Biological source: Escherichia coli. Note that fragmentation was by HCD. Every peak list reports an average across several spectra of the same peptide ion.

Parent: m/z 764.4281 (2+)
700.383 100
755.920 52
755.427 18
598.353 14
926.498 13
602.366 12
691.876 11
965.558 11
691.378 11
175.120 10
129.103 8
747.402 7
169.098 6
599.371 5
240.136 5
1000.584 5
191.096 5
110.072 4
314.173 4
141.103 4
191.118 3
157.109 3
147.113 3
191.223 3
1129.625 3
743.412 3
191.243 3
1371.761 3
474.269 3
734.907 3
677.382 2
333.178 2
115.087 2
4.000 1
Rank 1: RLEEGLVELRGEK, probability 99%
PTMs: none; Elemental formula: C65H114N20O22; Calculated mass: 1526.8417 Da; Explained intensity: 41%; Order taken from the database: L2-E3, G5-E8, L9-R10, G11-E12
Fragment assignments:
700.383 100 (?)
755.920 52 (parent-NH3(2+))
755.427 18 (parent-H2O(2+))
598.353 14 (?)
926.498 13 (b8)
602.366 12 (y5)
691.876 11 (b12(2+)+i)
965.558 11 (?)
691.378 11 (b12(2+))
175.120 10 (?)
129.103 8 (y1-H2O)
747.402 7 (?)
169.098 6 (?)
599.371 5 (?)
240.136 5 (?)
1000.584 5 (y9)
191.096 5 (?)
110.072 4 (?)
314.173 4 (?)
141.103 4 (?)
191.118 3 (?)
157.109 3 (?)
147.113 3 (y1)
191.223 3 (?)
1129.625 3 (y10)
743.412 3 (?)
191.243 3 (?)
1371.761 3 (y12)
474.269 3 (?)
734.907 3 (?)
677.382 2 (?)
333.178 2 (y3)
115.087 2 (?)
4.000 1 (?)